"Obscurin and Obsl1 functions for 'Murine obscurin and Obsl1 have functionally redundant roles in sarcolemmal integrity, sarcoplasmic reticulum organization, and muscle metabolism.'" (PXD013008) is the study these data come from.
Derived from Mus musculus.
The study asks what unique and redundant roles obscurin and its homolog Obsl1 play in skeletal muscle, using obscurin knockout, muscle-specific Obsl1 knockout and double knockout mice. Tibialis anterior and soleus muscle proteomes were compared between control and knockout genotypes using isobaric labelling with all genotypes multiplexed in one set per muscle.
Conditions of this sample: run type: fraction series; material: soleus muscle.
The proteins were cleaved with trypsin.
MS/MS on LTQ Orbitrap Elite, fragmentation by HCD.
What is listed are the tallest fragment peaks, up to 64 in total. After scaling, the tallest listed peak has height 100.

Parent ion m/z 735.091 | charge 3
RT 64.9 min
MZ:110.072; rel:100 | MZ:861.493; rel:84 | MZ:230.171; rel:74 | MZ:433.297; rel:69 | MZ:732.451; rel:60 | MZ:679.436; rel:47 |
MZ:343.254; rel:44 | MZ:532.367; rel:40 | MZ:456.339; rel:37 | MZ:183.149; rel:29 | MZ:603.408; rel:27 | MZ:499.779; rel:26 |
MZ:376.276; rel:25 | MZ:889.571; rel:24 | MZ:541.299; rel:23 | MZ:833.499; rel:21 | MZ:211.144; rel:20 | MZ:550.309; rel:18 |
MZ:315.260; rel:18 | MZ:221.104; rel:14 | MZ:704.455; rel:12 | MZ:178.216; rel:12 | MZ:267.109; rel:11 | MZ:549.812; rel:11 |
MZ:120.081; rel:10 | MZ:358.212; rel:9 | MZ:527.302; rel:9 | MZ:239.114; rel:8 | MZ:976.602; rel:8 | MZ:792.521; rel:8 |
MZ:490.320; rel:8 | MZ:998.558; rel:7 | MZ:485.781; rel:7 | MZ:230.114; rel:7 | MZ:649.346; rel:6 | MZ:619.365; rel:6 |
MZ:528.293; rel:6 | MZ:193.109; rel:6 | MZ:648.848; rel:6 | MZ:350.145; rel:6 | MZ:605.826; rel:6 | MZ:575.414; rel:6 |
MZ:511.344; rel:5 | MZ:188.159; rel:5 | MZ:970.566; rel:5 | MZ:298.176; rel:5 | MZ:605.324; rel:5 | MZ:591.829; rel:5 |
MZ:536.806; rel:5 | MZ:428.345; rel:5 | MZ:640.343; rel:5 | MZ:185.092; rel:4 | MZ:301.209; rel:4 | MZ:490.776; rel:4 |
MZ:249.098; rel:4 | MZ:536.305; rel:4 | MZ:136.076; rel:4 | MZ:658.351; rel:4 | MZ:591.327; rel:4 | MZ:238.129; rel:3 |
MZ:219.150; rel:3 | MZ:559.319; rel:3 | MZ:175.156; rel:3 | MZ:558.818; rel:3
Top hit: [TMT6plex]-IIFEEHTQSPIFVGK[TMT6plex]
Confidence in the match: 0.50
Alternative assignments: [TMT6plex]-IIFEEHTQSPLFVGK[TMT6plex] [0.50]
The I/L forms fit the peaks equally well.
Matched peaks, assuming the first:
376.276,y1
433.297,y2
532.367,y3
679.436,y4
792.521,y5
889.571,y6
976.602,y7
343.254,b1
456.339,b2
603.408,b3
732.451,b4
861.493,b5
998.558,b6
499.779,b6²⁺
550.309,b7²⁺
490.776,b6-H2O²⁺
541.299,b7-H2O²⁺
605.324,b8-H2O²⁺
648.848,b9-H2O²⁺
315.260,a1
428.345,a2
575.414,a3
704.455,a4
833.499,a5
183.149,internal-PI-CO
185.092,internal-SP
211.144,internal-PI
221.104,internal-HT-H2O
230.114,internal-TQ
239.114,internal-HT
249.098,internal-EH-H2O
267.109,internal-EH
298.176,internal-SPI
358.212,internal-PIF
110.072,imm H
120.081,imm F
230.171,intact tag
605.826,b8-H2O²⁺ 13C
649.346,b9-H2O²⁺ 13C